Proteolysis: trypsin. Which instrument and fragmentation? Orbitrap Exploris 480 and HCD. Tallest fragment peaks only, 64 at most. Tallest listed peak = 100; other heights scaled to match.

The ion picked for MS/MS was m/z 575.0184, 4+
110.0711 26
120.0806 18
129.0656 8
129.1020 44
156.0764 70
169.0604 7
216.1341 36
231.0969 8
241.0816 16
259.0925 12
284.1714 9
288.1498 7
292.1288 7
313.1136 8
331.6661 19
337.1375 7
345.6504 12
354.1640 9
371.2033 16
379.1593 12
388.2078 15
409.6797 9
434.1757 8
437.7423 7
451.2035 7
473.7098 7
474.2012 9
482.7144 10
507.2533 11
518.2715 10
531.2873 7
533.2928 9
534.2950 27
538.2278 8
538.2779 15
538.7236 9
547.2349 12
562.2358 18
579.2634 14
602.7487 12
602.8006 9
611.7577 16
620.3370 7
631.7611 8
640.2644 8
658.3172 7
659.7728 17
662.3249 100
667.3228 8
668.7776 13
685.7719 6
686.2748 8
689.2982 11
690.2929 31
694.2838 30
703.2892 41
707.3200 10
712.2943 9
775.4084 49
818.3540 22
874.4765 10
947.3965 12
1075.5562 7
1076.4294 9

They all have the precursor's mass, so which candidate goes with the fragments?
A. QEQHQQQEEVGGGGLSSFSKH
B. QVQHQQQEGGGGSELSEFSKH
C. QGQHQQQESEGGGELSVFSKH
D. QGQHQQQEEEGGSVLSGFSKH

The answer is D. A count of matched b and y ions gives 5 for A, 4 for B, 10 for C and 25 for D.

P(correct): 99%
Peak identities: [(110.0711, "imm(H)"), (120.0806, "imm(F)"), (156.0764, "y1+"), (169.0604, "b2-NH3+"), (216.1341, "internal SK"), (231.0969, "internal EE-CO"), (241.0816, "internal EE-H2O"), (259.0925, "internal EE"), (284.1714, "y2+"), (288.1498, "y5++"), (292.1288, "internal SGF"), (331.6661, "y6++"), (345.6504, "b6-NH3++"), (354.1640, "b6++"), (371.2033, "y3+"), (379.1593, "internal SGFS"), (388.2078, "y7++"), (409.6797, "b7-NH3++"), (434.1757, "b4-NH3+"), (437.7423, "y8++"), (451.2035, "b4+"), (473.7098, "b8-H2O++"), (474.2012, "b8-NH3++"), (482.7144, "b8++"), (518.2715, "y4+"), (538.2278, "b9-H2O++"), (538.2779, "y11++"), (538.7236, "b9-NH3++"), (547.2349, "b9++"), (562.2358, "b5-NH3+"), (579.2634, "b5+"), (602.7487, "b10-H2O++"), (602.8006, "y12++"), (611.7577, "b10++"), (640.2644, "b11++"), (658.3172, "y13-H2O++"), (659.7728, "b12-H2O++"), (662.3249, "y6+"), (667.3228, "y13++"), (668.7776, "b12++"), (690.2929, "b6-NH3+"), (703.2892, "b13-H2O++"), (707.3200, "b6+"), (712.2943, "b13++"), (775.4084, "y7+"), (818.3540, "b7-NH3+"), (874.4765, "y8+"), (947.3965, "b8-NH3+"), (1075.5562, "y11+"), (1076.4294, "b9-NH3+")]